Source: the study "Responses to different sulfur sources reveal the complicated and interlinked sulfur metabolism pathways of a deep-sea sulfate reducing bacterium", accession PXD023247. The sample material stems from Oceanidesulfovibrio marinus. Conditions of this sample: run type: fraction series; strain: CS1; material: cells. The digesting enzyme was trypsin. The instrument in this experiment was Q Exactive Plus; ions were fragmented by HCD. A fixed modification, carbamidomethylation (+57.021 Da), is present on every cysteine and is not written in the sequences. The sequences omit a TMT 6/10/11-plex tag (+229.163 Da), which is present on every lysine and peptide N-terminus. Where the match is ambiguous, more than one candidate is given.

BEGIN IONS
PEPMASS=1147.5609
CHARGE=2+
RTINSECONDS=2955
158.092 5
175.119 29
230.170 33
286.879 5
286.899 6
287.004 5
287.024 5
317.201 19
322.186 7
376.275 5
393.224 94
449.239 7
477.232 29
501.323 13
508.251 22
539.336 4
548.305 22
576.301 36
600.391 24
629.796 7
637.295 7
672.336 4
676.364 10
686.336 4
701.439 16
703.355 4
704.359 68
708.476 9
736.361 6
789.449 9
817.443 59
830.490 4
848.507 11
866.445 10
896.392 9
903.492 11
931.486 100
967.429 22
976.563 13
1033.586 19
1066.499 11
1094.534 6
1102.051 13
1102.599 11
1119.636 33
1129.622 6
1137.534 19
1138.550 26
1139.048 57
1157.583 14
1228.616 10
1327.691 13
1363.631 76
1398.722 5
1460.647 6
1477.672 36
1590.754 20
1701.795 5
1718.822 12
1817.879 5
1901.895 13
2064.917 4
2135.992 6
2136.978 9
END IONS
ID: SCVQLNPEAVACVEDAFR
Est. probability: 99%
Mods: only the fixed ones
Monoisotopic mass: 2293.1034 Da
Mass error: +1.7 ppm
Intensity explained: 78%
Ion assignments:
175.119  y1
322.186  y2
393.224  y3
508.251  y4
637.295  y5
736.361  y6
896.392  y7
967.429  y8
1066.499  y9
1137.534  y10
1363.631  y12
1477.672  y13
1590.754  y14
1718.822  y15
1817.879  y16
317.201  b1
477.232  b2
576.301  b3
704.359  b4
817.443  b5
931.486  b6
1157.583  b8
1228.616  b9
1327.691  b10
1398.722  b11
1901.895  b15
158.092  y1-17
1460.647  y13-17
1701.795  y15-17
449.239  a2
548.305  a3
676.364  a4
789.449  a5
903.492  a6
1138.550  parent-18^2
1139.048  parent-17^2
230.170  intact tag